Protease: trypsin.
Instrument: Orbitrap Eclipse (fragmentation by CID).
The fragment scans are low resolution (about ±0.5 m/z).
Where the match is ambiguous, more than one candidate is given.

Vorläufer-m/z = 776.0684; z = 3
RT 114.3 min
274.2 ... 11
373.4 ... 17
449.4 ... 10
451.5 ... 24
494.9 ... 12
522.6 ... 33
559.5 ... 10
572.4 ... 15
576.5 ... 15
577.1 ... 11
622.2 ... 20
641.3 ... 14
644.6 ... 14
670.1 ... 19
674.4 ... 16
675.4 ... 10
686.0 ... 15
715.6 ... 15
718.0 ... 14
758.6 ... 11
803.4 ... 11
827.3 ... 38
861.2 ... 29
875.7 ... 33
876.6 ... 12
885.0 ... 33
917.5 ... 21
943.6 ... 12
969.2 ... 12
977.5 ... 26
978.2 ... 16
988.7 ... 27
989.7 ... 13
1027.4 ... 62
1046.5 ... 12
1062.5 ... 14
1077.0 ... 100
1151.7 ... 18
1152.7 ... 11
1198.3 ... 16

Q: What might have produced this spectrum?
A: [+304.2071]-ILIAC[+57.0215]LYEENEDGEVVR
Est. probability: 99%

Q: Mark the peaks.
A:
274.2: y(2)+
373.4: y(3)+
559.5: y(5)+
674.4: y(6)+
803.4: y(7)+
917.5: y(8)+
1046.5: y(9)+
670.1: y(11)++
644.6: b(3)+
715.6: b(4)+
988.7: b(6)+
494.9: b(6)++
1151.7: b(7)+
641.3: b(8)++
827.3: b(11)++
977.5: b(14)++
1027.4: b(15)++
1077.0: b(16)++
875.7: b(5)+ or b(12)-H2O++
989.7: b(6)+ M+1
1152.7: b(7)+ M+1